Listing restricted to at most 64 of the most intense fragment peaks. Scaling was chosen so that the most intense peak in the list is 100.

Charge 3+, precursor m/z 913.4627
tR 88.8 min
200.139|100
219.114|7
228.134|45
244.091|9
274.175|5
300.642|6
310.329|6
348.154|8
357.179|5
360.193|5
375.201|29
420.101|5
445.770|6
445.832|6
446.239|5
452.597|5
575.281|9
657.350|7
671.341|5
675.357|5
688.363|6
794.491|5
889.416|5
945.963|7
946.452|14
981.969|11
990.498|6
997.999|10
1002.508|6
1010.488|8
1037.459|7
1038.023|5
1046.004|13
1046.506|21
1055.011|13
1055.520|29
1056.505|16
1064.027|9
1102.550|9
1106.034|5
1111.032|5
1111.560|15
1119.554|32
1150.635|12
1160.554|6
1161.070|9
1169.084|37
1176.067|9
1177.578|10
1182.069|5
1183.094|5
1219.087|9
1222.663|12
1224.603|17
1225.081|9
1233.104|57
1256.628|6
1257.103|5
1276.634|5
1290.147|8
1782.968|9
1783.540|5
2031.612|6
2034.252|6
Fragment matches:
200.139: a2
1233.104: b21++
228.134: b2
1169.084: b20++
1055.520: b18++ 13C
375.201: b3
1046.506: b18-NH3++
1111.560: b19++
1046.004: b18-H2O++
1055.011: b18++
997.999: b17++
1102.550: b19-H2O++
575.281: b5
244.091: internal EN
348.154: internal FAE
219.114: internal FA
1160.554: b20-NH3++
688.363: b6
446.239: b4
274.175: y3
357.179: internal ENI
671.341: b6-NH3
Peptide matches:
* NLFAEIIEEHLANRSQENIDQLAA (confidence 90%)
Modified residues: none | Molecular formula: C118H188N34O41 | Calculated mass: 2737.3671 Da | Precursor mass error: -0.3 ppm | Matched intensity: 57% | Precursor neutral mass: 2737.366 Da

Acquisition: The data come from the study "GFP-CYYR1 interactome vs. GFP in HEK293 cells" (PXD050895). The sample derives from Homo sapiens. Experimental condition: strain: HEK293; material: cell lysate; extract: GFP-Trap affinity pull-down. Protease used: trypsin. The instrument in this experiment was Q Exactive HF-X; ions were fragmented by HCD.